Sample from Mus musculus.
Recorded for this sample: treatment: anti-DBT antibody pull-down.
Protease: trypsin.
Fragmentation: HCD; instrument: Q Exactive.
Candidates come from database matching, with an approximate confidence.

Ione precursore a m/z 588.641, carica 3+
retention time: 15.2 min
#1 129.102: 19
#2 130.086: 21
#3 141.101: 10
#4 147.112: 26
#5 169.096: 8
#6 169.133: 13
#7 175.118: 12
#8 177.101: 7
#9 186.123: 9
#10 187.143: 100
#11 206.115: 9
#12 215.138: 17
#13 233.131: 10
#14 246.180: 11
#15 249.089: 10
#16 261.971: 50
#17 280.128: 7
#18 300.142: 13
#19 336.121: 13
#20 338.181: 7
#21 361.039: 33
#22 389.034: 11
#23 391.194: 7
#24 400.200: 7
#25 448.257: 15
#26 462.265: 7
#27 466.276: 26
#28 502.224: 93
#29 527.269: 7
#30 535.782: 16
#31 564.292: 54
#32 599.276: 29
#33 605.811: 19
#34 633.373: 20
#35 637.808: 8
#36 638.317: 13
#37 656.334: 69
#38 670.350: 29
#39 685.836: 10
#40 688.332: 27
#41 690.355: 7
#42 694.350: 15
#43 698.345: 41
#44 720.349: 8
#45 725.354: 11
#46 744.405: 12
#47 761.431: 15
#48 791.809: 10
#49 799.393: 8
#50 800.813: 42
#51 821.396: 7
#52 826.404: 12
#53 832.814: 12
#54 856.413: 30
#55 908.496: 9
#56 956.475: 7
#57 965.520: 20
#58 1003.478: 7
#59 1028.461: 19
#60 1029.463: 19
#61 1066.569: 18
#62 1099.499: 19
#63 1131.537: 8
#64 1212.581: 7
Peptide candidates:
- DRTEPVTGFQK[Carbamidomethyl]AMVK 0.90
Molecular formula: C76H126N22O24S | Calculated monoisotopic mass: 1762.9036 Da | Intensity explained: 39% | Backbone bonds with an ion: 11 of 14 | Source protein: Lipoamide acyltransferase component of branched-chain alpha-keto acid dehydrogenase complex, mitochondrial (Dbt, P53395) | Organism: Mus musculus | Measured neutral mass: 1762.901 Da | Residues whose order the peaks leave open: D1-E4
Annotated peaks: 502.224 b4 | 698.345 b6 | 856.413 b8 | 670.350 a6 | 599.276 b5 | 147.112 y1 | 130.086 y1-NH3 | 633.373 y5 | 965.520 y8 | 129.102 y1-H2O | 1066.569 y9 | 694.350 b12^2+ | 448.257 y4 | 761.431 y6 | 300.142 b5^2+ | 744.405 y6-NH3 | 246.180 y2 | 685.836 b12-NH3^2+ | 908.496 y7 | 1131.537 b10 | 799.393 b7 | 391.194 b7-H2O^2+ | 400.200 b7^2+ | 1003.478 b9